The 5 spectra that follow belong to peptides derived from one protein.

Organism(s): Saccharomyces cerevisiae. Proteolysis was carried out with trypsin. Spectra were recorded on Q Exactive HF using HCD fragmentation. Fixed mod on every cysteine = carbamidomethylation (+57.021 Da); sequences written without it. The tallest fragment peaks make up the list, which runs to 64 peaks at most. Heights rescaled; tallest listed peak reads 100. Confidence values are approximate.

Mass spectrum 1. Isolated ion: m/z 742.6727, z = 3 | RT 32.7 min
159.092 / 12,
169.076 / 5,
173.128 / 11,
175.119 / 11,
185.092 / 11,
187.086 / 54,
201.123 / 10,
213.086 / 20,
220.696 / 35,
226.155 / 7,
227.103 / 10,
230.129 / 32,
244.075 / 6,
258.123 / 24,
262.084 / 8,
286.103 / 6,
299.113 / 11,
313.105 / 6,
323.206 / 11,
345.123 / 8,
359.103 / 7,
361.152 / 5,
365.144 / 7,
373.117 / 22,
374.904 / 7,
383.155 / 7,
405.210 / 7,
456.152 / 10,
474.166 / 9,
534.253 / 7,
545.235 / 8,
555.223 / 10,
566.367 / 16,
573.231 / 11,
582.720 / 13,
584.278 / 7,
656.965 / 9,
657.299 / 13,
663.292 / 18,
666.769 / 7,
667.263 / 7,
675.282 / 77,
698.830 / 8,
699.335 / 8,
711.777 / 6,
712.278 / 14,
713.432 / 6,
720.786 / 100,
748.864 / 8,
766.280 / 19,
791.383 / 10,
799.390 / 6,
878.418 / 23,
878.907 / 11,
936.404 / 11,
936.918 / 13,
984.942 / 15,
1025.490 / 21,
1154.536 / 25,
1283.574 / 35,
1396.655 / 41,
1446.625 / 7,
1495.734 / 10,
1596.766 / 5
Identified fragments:
  175.12 y1
  405.21 y3
  534.25 y4
  663.29 y5
  791.38 y6
  878.42 y7
  1025.49 y8
  1154.54 y9
  1283.57 y10
  1396.66 y11
  698.83 y11++
  1495.73 y12
  1596.77 y13
  878.91 y14++
  936.40 y15++
  984.94 y16++
  656.97 y16+++
  258.12 b2
  230.13 a2
  361.15 internal-CTV
  373.12 internal-PDC
  474.17 internal-PDCT
  573.23 internal-PDCTV
  159.09 imm W
  657.30 y16+++ isotope
  699.34 y11++ isotope
Putative peptide: AWPDCTVLEEFSKEETER
Conf.: 0.99

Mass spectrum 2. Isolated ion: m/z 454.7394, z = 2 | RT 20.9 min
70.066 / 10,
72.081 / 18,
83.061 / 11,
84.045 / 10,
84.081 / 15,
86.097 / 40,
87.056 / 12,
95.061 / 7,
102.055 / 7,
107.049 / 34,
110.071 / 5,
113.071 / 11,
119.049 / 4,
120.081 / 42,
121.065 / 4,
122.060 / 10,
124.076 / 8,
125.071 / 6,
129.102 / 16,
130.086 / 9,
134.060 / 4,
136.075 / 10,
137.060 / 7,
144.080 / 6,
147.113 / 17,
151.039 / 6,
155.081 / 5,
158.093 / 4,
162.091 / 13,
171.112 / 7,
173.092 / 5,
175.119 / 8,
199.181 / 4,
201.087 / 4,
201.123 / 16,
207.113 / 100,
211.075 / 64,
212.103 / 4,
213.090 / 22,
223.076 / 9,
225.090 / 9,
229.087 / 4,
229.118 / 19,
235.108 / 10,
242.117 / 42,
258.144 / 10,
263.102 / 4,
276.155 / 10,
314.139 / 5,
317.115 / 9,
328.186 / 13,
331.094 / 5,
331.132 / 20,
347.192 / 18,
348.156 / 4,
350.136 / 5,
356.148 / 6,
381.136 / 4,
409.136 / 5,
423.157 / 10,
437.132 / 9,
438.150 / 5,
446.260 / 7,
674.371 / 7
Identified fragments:
  147.11 y1
  276.16 y2
  347.19 y3
  446.26 y4
  674.37 y6
  235.11 b2
  350.14 b3
  129.10 y1-H2O
  130.09 y1-NH3
  258.14 y2-H2O
  207.11 a2
  328.19 internal-DIV
  72.08 imm V
  84.05 imm E-H2O
  84.08 imm K-NH3
  86.10 imm L/I
  102.06 imm E
  120.08 imm F
Putative peptide: SFDIVAEK
Conf.: 0.99

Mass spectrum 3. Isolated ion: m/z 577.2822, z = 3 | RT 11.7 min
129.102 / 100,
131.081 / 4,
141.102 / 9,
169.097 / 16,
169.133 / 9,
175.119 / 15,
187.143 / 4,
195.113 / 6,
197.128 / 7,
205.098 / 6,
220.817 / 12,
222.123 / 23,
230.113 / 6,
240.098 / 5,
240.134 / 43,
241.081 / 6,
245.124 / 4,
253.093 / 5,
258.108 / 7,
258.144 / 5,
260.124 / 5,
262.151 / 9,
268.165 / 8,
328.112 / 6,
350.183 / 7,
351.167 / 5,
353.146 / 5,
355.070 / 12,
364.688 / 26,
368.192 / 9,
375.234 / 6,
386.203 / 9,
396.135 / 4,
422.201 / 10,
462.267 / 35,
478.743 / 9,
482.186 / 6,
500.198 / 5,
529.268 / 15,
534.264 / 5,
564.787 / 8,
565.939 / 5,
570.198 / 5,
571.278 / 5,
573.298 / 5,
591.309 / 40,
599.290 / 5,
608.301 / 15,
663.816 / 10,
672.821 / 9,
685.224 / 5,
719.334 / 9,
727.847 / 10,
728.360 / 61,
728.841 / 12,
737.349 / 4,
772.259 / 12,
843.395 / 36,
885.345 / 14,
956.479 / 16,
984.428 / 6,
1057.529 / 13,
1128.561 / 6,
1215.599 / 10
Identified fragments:
  175.12 y1
  262.15 y2
  375.23 y3
  462.27 y4
  591.31 y5
  364.69 y6++
  843.40 y7
  422.20 y7++
  956.48 y8
  478.74 y8++
  1057.53 y9
  529.27 y9++
  1128.56 y10
  564.79 y10++
  1215.60 y11
  608.30 y11++
  672.82 y12++
  258.14 b2
  386.20 b3
  245.12 y2-NH3
  573.30 y5-H2O
  599.29 y11-H2O++
  663.82 y12-H2O++
  727.85 y13-H2O++
  240.13 b2-H2O
  368.19 b3-H2O
  571.28 precursor-H2O+++
  230.11 internal-QE-CO
  240.10 internal-QE-H2O
  253.09 internal-DH
  258.11 internal-QE
  260.12 internal-SAT
Putative peptide: EKQESATLDHESISR
Conf.: 0.99

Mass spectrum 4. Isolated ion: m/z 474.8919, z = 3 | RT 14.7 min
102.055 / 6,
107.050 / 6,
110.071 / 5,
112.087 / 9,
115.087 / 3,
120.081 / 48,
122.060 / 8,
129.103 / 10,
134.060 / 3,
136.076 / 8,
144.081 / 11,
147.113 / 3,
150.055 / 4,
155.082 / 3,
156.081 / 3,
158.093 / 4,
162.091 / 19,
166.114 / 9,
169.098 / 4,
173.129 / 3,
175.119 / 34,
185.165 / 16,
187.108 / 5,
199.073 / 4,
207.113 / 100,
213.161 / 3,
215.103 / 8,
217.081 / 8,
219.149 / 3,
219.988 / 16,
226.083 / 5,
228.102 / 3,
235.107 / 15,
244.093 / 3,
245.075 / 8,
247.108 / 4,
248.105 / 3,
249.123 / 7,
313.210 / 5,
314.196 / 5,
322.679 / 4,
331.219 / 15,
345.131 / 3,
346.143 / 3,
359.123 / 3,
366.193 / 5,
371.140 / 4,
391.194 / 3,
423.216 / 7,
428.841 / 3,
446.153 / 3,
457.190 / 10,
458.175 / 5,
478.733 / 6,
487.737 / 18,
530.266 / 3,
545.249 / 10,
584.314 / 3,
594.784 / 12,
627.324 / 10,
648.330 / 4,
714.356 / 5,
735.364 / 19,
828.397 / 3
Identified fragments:
  175.12 y1
  331.22 y2
  166.11 y2++
  322.68 y5++
  366.19 y6++
  423.22 y7++
  487.74 y8++
  545.25 y9++
  594.78 y10++
  235.11 b2
  158.09 y1-NH3
  313.21 y2-H2O
  314.20 y2-NH3
  530.27 y4-NH3
  627.32 y5-NH3
  714.36 y6-NH3
  828.40 y7-NH3
  478.73 y8-H2O++
  207.11 a2
  187.11 internal-VD-CO
  199.07 internal-TD-H2O
  215.10 internal-VD
  217.08 internal-TD
  226.08 internal-EN-H2O
  244.09 internal-EN
  245.08 internal-DE
  446.15 internal-DENS
  102.06 imm E
  112.09 imm R-NH3
  120.08 imm F
Putative peptide: SFVDENSPTDRR
Conf.: 0.99

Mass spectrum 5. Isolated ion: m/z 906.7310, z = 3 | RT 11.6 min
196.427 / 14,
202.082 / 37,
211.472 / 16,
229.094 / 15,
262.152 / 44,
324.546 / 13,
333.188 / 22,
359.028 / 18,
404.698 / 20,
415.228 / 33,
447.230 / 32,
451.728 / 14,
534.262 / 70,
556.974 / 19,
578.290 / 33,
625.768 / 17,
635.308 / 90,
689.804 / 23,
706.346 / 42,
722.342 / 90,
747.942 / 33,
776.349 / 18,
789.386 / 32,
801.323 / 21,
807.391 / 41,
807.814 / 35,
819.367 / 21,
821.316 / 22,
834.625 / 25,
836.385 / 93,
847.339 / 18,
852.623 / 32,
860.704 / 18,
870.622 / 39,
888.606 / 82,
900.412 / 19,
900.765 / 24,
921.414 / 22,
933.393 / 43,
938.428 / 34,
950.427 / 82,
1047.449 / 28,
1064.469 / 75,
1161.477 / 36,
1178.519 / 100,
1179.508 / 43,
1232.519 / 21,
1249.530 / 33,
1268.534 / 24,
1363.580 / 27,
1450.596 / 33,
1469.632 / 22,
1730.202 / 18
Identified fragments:
  262.15 y2
  333.19 y3
  447.23 y4
  534.26 y5
  722.34 y7
  836.39 y8
  950.43 y9
  1064.47 y10
  1178.52 y11
  1249.53 y12
  1363.58 y13
  415.23 b4
  578.29 b5
  635.31 b6
  706.35 b7
  807.39 b8
  938.43 b9
  1268.53 b12
  1469.63 b14
  819.37 y8-NH3
  933.39 y9-NH3
  1047.45 y10-NH3
  1161.48 y11-NH3
  1232.52 y12-NH3
  789.39 b8-H2O
  921.41 b9-NH3
  625.77 b12-H2O++
  202.08 internal-SN
  229.09 internal-NN
Putative peptide: KSQAYGATMSNESNANNNNSTSNASR
Conf.: 0.99

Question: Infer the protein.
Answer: Manganese resistance protein MNR2 (MNR2, P35724).

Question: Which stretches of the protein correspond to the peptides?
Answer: SFVDENSPTDRR (169-180), AWPDCTVLEEFSKEETER (274-291), SFDIVAEK (550-557), EKQESATLDHESISR (565-579), KSQAYGATMSNESNANNNNSTSNASR (581-606).

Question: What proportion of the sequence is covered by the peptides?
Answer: 8%, that is 79 of 969 residues.